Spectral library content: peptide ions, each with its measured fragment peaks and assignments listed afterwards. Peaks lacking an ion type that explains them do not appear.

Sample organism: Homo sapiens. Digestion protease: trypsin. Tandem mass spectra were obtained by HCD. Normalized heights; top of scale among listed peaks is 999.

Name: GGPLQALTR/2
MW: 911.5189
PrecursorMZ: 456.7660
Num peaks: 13
70.066 385 immonium P
84.045 227 immonium Q-NH3
86.097 999 immonium L/I
87.056 70 a2
101.072 141 immonium Q
175.119 86 y1
212.104 224 b3
276.165 45 y2
389.252 47 y3
399.746 116 y7++
460.289 213 y4
588.348 279 y5
701.433 90 y6
Assignment confidence: secure, 99%

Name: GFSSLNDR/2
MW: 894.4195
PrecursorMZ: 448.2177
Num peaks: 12
86.097 659 immonium L/I
87.056 66 immonium N
88.040 67 immonium D
112.088 77 immonium R-NH3
120.081 999 immonium F
175.120 428 y1
177.103 923 a2
205.098 230 b2
404.190 134 y3
517.276 151 y4
604.305 170 y5
691.339 356 y6
Assignment confidence: secure, 99%

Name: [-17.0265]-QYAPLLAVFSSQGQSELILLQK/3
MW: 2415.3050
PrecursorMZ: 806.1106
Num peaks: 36
171.113 116 internal AV
183.150 550 internal PL-CO
185.129 117 internal LA
211.145 378 internal PL
216.098 172 internal SQ
219.150 196 internal VF-CO
227.175 122 internal LL
242.150 163 internal LQ
247.110 127 a2
247.145 176 internal VF
257.161 206 y2-H2O
258.145 321 y2-NH3
275.172 355 y2
324.229 326 internal PLL
330.167 405 internal SEL
388.256 527 y3
395.266 428 internal APLL
415.199 214 a4
443.193 924 b4
494.336 297 internal PLLAV
501.341 874 y4
528.282 468 a5
556.275 999 b5
614.425 414 y5
641.406 185 internal PLLAVF
669.361 577 b6
727.508 371 y6
740.400 460 b7
839.474 118 b8
856.555 275 y7
943.582 790 y8
1071.649 141 y9
1128.664 624 y10
1238.710 159 y11-H2O
1343.755 133 y12
1430.797 209 y13
Assignment confidence: secure, 98%

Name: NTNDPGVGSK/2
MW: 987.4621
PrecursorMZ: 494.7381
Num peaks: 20
70.066 396 immonium P
72.082 102 immonium V
74.061 146 immonium T
84.082 999 immonium K-NH3
87.056 712 a1
88.040 363 immonium D
129.103 530 y1-H2O
130.087 193 y1-NH3
147.113 384 y1
188.104 302 a2
198.088 70 b2-H2O
216.099 265 b2
234.145 68 y2
291.168 214 y3
447.257 70 y5
485.736 91 parent-H2O++
526.298 68 y6-H2O
544.311 750 y6
659.340 108 y7
773.381 95 y8
Assignment confidence: secure, 99%